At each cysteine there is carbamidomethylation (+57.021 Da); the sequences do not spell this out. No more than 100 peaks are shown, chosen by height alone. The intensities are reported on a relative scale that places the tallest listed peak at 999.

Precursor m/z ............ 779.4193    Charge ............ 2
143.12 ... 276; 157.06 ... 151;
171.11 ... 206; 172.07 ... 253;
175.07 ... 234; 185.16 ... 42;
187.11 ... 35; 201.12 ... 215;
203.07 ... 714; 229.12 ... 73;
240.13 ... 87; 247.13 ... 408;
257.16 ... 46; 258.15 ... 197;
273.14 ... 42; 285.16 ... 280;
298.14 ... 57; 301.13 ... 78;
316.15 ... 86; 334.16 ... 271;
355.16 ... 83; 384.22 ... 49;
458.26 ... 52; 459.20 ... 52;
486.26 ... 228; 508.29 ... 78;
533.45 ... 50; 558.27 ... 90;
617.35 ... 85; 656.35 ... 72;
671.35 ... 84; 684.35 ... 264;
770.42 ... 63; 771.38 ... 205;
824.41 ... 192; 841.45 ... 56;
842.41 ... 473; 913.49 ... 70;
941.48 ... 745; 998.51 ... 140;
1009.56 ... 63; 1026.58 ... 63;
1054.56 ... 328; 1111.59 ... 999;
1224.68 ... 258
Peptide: GNLVYHSAVLGISDL
ID confidence: near certain, 99%
Competing matches: none
Mods: none | Monoisotopic mass: 1556.8199 Da | Cleavages seen: 11 of 14 | Protein's organism: Mus musculus | Order not shown by the fragments: G1-N2, Y5-H6, D14-L15
Matched peaks: 143.12 [int. AV-CO]; 171.11 [int. AV]; 172.07 [b2]; 175.07 [int. SD-CO]; 201.12 [int. IS]; 203.07 [int. SD]; 229.12 [y2-H2O]; 240.13 [int. SAV-H2O]; 247.13 [y2]; 257.16 [a3]; 258.15 [int. SAV]; 273.14 [int. YH-CO]; 285.16 [b3]; 301.13 [int. YH]; 316.15 [y3-H2O]; 334.16 [y3]; 384.22 [b4]; 459.20 [int. YHSA]; 486.26 [y5-H2O]; 617.35 [y6]; 656.35 [b13²⁺]; 684.35 [b6]; 770.42 [precursor-H2O²⁺]; 771.38 [b7]; 824.41 [b8-H2O]; 842.41 [b8]; 913.49 [a9]; 941.48 [b9]; 1026.58 [a10]; 1054.56 [b10]; 1111.59 [b11]; 1224.68 [b12]

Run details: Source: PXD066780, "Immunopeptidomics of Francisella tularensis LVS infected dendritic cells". Was there a digestion step? No, the peptides were measured without protease treatment. Instrument for these spectra: Q Exactive.